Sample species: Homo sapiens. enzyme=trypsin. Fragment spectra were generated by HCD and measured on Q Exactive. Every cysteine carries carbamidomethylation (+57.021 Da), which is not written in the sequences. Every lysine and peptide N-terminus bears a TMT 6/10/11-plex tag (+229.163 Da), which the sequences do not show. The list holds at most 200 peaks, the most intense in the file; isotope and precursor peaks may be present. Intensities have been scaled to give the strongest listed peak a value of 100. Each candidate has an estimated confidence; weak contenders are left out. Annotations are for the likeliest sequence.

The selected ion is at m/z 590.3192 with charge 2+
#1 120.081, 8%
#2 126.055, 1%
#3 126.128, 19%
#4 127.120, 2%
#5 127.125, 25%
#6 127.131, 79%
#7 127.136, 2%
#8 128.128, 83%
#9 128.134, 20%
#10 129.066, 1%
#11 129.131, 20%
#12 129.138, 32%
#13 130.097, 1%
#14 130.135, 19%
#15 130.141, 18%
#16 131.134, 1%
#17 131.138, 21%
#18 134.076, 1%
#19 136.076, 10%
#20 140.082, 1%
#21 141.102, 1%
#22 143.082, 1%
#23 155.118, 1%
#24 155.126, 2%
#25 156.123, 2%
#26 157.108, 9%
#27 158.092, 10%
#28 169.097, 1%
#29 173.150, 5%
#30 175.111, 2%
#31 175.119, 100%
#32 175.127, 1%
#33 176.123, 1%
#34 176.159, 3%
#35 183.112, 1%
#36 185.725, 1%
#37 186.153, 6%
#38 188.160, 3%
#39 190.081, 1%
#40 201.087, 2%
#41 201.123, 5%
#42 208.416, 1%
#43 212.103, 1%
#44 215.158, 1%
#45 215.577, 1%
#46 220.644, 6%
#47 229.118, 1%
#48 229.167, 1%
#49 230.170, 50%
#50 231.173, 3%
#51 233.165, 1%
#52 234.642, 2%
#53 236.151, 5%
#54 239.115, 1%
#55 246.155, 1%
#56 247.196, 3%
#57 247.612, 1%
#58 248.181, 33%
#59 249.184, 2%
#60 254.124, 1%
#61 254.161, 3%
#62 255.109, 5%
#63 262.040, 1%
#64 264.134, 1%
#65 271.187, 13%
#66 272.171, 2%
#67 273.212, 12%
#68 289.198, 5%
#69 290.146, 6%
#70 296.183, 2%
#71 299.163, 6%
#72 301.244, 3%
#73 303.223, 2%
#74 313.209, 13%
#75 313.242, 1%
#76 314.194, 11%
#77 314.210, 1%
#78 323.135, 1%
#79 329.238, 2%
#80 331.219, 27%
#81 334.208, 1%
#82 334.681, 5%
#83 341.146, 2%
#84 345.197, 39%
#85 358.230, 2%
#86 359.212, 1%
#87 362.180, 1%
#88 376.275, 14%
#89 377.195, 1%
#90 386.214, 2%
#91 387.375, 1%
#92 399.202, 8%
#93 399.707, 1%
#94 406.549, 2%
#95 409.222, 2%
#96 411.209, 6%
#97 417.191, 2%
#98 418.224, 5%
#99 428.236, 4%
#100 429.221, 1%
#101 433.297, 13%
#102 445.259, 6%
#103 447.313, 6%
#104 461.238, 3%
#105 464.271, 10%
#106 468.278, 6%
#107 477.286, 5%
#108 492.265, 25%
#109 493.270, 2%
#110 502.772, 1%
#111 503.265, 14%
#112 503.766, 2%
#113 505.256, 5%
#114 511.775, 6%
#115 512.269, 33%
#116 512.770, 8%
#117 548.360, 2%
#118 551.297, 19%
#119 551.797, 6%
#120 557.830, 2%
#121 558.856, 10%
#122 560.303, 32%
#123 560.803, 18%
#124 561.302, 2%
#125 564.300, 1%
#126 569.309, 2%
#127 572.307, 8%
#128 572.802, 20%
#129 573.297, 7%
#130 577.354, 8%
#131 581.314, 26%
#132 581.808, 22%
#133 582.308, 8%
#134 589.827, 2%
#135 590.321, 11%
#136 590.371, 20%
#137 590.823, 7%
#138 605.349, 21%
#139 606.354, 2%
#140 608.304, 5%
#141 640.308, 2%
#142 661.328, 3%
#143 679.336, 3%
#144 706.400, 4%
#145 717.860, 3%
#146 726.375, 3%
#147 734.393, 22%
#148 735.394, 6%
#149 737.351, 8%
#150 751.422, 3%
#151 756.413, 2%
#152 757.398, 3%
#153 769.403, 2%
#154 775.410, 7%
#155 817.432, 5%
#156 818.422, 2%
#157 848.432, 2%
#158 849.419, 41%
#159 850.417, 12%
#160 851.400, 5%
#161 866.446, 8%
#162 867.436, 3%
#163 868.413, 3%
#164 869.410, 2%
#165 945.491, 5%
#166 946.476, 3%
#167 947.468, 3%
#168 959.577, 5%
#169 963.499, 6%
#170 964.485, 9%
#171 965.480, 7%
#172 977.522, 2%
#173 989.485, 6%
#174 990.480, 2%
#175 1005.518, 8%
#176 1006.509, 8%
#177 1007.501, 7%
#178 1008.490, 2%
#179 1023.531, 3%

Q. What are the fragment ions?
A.
y1: 175.119
y2: 331.219
y6++: 418.224
b1: 345.197
b2: 492.265
b3: 605.349
b4: 734.393
b5: 849.419
b6: 1005.518
b6++: 503.265
y1-H2O: 157.108
y1-NH3: 158.092
y2-H2O: 313.209
y2-NH3: 314.194
y3-H2O: 428.236
y3-NH3: 429.221
y6-H2O: 817.432
y6-NH3: 818.422
y6-H2O++: 409.222
a2: 464.271
a3: 577.354
a4: 706.400
a6: 977.522
precursor-H2O++: 581.314
precursor-NH3++: 581.808
precursor++: 590.321
imm. F: 120.081
whole tag: 230.170
tag reporter: 126.128
tag reporter: 127.120
tag reporter: 127.125
tag reporter: 127.131
tag reporter: 127.136
tag reporter: 128.128
tag reporter: 128.134
tag reporter: 129.131
tag reporter: 129.138
tag reporter: 130.135
tag reporter: 130.141
tag reporter: 131.134
tag reporter: 131.138
y1 M+1: 176.123
whole tag M+1: 231.173
y2-H2O M+1: 314.210
b2 M+1: 493.270
b6++ M+1: 503.766
precursor-NH3++ M+1: 582.308
precursor++ M+1: 590.823
b3 M+1: 606.354
b4 M+1: 735.394
b5 M+1: 850.417

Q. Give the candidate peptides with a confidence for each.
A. DFLEDRR - very likely

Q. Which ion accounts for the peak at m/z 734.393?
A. The ion observed at m/z 734.393 is b4. It represents the first 4 residues (DFLE), charge 1+.